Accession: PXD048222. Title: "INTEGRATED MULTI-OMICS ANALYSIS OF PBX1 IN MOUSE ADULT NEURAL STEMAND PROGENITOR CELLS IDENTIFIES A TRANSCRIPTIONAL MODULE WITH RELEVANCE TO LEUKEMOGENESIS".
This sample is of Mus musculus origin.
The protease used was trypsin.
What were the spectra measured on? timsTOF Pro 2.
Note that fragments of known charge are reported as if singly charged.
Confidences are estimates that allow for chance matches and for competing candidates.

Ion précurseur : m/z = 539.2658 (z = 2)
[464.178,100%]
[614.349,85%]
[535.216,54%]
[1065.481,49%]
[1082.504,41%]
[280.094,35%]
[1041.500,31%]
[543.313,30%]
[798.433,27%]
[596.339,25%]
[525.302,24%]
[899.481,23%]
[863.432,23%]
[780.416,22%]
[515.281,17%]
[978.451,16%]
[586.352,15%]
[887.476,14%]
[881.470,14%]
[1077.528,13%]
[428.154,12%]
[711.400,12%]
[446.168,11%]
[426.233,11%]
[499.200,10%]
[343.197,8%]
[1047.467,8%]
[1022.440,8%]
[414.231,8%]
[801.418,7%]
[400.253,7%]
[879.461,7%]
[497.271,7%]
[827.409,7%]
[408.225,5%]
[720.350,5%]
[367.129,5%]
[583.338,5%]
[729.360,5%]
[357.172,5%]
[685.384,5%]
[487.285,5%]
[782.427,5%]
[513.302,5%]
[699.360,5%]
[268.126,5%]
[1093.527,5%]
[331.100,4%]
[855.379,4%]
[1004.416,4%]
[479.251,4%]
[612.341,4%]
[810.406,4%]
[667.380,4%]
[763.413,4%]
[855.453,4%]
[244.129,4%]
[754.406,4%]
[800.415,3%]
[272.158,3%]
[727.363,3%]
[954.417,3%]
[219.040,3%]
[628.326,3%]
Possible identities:
#1 VDKTVAPSTC(cam) (99%)
Mass error: -0.2 ppm; Cleavages seen: 8 of 9; Specificity: one end was not made by the enzyme; Stretches of unproven order: T4-V5
Fragment assignments:
- internal DK, 244.129
- b5++, 272.158
- y2, 280.094
- b3, 343.197
- y3, 367.129
- internal KTVA, 400.253
- b4-H2O, 426.233
- y4-H2O, 446.168
- y4, 464.178
- b5-H2O, 525.302
- y5, 535.216
- b5, 543.313
- a6, 586.352
- b6-H2O, 596.339
- b6, 614.349
- b7, 711.400
- b8-H2O, 780.416
- b8, 798.433
- y8, 863.432
- b9-H2O, 881.470
- b9, 899.481
- y9, 978.451
- p, 1077.528